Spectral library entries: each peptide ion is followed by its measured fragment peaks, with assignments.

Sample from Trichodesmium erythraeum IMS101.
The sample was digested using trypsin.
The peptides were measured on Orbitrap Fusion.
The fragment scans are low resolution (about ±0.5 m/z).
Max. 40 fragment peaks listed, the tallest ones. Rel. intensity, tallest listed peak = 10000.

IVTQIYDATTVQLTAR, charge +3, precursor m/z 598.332
129.18 = 2776
173.14 = 2487
175.10 = 2188 "y1"
183.11 = 2244
185.20 = 4634 "a2"
197.17 = 2959
200.16 = 3459
201.12 = 2338
213.12 = 2412 "b2"
215.16 = 2137
230.10 = 4138
266.18 = 2041
284.19 = 3918
342.15 = 3135
347.26 = 3083 "y3"
399.13 = 2708
412.21 = 2825
442.24 = 3147 "b4"
460.27 = 5103 "y4"
461.26 = 2583
511.24 = 4414
530.20 = 2100
531.26 = 3181
555.28 = 2119 "b5"
571.28 = 3296
588.34 = 8965 "y5"
589.37 = 5054
626.40 = 2201
687.37 = 3201 "y6"
713.34 = 10000
739.29 = 6406
740.28 = 2360
741.18 = 3916
757.30 = 2067
760.36 = 2693
788.39 = 3706 "y7"
826.41 = 9751
852.36 = 3259
853.44 = 2175
925.48 = 5425
Confidence: secure, 99%

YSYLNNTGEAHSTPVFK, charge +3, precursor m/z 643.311
136.08 = 10000 "imm(Y)"
137.15 = 1002
147.10 = 1471 "y1"
178.15 = 1159
223.11 = 2732 "a2"
249.25 = 1256
251.06 = 2179 "b2"
267.11 = 1208
294.18 = 1960 "y2"
315.14 = 1179
332.23 = 2001
396.10 = 989 "b3-H2O"
437.05 = 1759
439.12 = 1429
465.04 = 3066
466.10 = 1099
467.07 = 2644
490.30 = 2455 "y4"
491.23 = 930 "y4+i"
512.16 = 887
532.27 = 1864
533.21 = 897
583.23 = 1101
591.32 = 886 "y5"
647.27 = 1011
678.33 = 1531 "y6"
687.32 = 1115
693.28 = 1061
701.34 = 1160 "y13^2"
704.37 = 3108
705.35 = 1083
719.19 = 1582
775.35 = 2284
776.35 = 1237
815.43 = 1354 "y7"
886.39 = 1080 "y8"
887.44 = 1246
1072.55 = 1659 "y10"
1073.50 = 1024 "y10+i"
1173.54 = 1115 "y11"
Confidence: secure, 99%

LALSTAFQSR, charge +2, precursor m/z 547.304
157.34 = 2729 "a2 or y1-H2O"
158.24 = 292
173.32 = 428
175.32 = 485 "y1"
185.30 = 3230 "b2"
186.26 = 295
201.29 = 475
253.33 = 257
262.30 = 415 "y2"
272.34 = 244
276.29 = 259
284.30 = 335
298.35 = 355 "b3"
346.36 = 492
355.34 = 514 "y6^2"
373.35 = 369 "y3-NH3"
390.34 = 684 "y3"
520.38 = 352 "y4-NH3"
537.39 = 2693 "y4"
538.36 = 690
608.41 = 3010 "y5"
609.35 = 900 "y5+i"
709.46 = 4421 "y6"
710.42 = 1549 "y6+i"
760.43 = 1350
761.40 = 570
778.45 = 576 "y7-H2O"
779.45 = 432
796.46 = 10000 "y7"
797.37 = 4080 "y7+i"
798.41 = 447
806.38 = 314
873.49 = 283
891.46 = 368
892.45 = 274
909.49 = 4778 "y8"
910.47 = 2319 "y8+i"
911.42 = 290
980.51 = 1694 "y9"
981.47 = 908 "y9+i"
Confidence: secure, 99%

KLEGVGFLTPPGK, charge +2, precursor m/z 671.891
129.19 = 6079 "y1-H2O"
130.21 = 2324
136.07 = 1945
169.12 = 2076
185.12 = 1885
197.15 = 2153
200.13 = 1538
201.07 = 2341
213.05 = 1921
227.10 = 2798
266.19 = 2151
300.20 = 2230
301.17 = 4482 "y3"
311.13 = 1664
371.16 = 1959 "b3"
380.20 = 1547 "y4-H2O or y7^2"
395.11 = 1985
398.21 = 10000 "y4"
399.22 = 5166
413.13 = 1560
428.21 = 1571 "b4"
455.17 = 1934
457.99 = 4382
470.11 = 1875
480.20 = 1974
498.20 = 1868
499.20 = 1719 "y5"
510.18 = 2211 "b5-NH3"
519.16 = 2009
531.25 = 1687
538.15 = 1699
568.24 = 2069
614.32 = 4041
729.36 = 3152
730.35 = 2354
731.33 = 2463 "b7"
773.34 = 2087
816.41 = 3203 "y8"
957.42 = 4587
958.47 = 1729
Confidence: secure, 99%

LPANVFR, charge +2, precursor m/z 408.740
136.16 = 836
141.09 = 1853
158.10 = 533 "y1-NH3"
169.08 = 1147
175.12 = 2267 "y1"
176.11 = 485
183.21 = 453 "a2"
186.06 = 535
201.15 = 708
211.20 = 378 "b2"
229.01 = 585
271.09 = 569
283.11 = 1354
284.10 = 434
285.12 = 511
286.13 = 464
305.11 = 823 "y2-NH3"
306.17 = 385
322.16 = 894 "y2"
340.95 = 380
344.17 = 515
352.21 = 1696 "y6^2"
352.70 = 805
354.25 = 482
382.15 = 531
387.18 = 449
401.16 = 382
421.25 = 1063 "y3"
422.20 = 347 "y3+i"
518.23 = 821 "y4-NH3"
535.26 = 5415 "y4"
536.28 = 2939
546.19 = 429
589.27 = 540 "y5-NH3"
606.31 = 10000 "y5"
606.94 = 415
607.32 = 5215
608.37 = 422
703.36 = 2605 "y6"
704.37 = 2629
Confidence: secure, 99%